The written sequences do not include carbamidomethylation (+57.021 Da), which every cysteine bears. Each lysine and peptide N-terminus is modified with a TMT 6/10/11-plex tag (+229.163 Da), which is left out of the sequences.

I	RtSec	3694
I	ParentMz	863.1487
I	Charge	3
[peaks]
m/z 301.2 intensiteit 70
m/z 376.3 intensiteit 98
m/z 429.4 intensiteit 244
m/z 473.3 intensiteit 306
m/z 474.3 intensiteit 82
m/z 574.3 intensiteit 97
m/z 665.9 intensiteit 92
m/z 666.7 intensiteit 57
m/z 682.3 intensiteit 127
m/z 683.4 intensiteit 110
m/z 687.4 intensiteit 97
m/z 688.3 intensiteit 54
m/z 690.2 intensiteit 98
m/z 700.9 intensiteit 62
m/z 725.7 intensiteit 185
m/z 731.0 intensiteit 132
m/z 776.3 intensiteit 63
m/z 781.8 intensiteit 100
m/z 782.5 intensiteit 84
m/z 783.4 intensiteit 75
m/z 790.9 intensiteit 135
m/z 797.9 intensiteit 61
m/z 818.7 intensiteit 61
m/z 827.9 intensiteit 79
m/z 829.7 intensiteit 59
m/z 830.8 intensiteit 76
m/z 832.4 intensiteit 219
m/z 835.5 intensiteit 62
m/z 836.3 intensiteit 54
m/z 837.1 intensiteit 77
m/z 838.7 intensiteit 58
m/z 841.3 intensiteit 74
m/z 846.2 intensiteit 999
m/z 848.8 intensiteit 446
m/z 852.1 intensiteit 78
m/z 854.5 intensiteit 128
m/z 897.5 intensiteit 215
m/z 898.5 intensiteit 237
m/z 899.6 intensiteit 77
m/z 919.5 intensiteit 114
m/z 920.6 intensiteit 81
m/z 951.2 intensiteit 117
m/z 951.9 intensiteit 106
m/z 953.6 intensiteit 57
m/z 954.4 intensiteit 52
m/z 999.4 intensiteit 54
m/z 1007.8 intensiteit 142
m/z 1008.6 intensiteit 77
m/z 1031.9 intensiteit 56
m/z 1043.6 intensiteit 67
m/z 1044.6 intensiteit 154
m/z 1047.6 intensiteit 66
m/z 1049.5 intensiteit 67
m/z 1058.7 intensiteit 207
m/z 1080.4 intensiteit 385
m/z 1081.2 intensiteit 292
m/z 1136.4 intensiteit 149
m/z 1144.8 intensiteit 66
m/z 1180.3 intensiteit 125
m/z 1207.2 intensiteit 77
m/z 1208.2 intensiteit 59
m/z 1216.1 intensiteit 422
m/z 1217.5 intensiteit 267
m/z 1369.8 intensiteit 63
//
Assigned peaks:
- 376.3: y1
- 473.3: y2
- 574.3: y3
- 687.4: y4
- 897.5: y6
- 953.6: y15++
- 1031.9: y17++
- 1080.4: y18++
- 301.2: b1
- 429.4: b2
- 682.3: b5
- 898.5: b7
- 999.4: b8
- 690.2: b11++
- 725.7: b12++
- 781.8: b13++
- 846.2: b14++
- 951.2: b16++
- 1007.8: b17++
- 474.3: y2 M+1
- 688.3: y4 M+1
- 899.6: b7 M+1
Putative peptide: AQPGVSETEEVALQPLLTPK and a sodium ion in place of a proton (+21.982 Da), position not fixed by the fragments [90%]
Protein match: Palmitoyltransferase ZDHHC5 (ZDHHC5, Q9C0B5)
Observed mass: 2586.424 Da

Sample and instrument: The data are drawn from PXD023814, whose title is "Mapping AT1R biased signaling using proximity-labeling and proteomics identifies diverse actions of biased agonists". Taxon: Homo sapiens. Sample conditions: material: cells (streptavidin-enriched proximity-labeled proteins); genotype: doxycycline-inducible AT1R-APEX overexpression; extract: biotin-streptavidin enrichment; method: TMT multiplexed labeling, Orbitrap. Peptides were produced with trypsin as the protease. These are CID spectra. Fragment tolerance: 0.5 m/z.